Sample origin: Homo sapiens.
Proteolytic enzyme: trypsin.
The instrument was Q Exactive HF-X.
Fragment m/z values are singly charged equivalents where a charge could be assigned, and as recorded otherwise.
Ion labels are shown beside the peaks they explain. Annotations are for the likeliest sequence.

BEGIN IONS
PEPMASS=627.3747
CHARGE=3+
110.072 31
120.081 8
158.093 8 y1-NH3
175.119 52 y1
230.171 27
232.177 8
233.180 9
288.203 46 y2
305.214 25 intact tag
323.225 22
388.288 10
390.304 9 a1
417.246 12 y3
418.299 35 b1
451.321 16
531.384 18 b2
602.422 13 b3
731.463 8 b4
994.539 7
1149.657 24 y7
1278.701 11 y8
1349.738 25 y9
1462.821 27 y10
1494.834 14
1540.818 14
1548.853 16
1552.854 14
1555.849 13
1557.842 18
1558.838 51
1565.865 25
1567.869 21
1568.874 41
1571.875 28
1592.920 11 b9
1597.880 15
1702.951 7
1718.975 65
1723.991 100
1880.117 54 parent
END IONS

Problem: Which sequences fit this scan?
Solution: (tmtpro)-LIAEGNK(tmtpro)EELR
Est. probability: 99%

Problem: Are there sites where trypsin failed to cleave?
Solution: No cut occurred after K7, so the count is 1.

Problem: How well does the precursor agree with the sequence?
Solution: The calculated m/z equals 627.3747; accordingly, the error equals -0.1 ppm.

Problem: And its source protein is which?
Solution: Phosphopentomutase (PGM2, Q96G03), residues 38 to 48.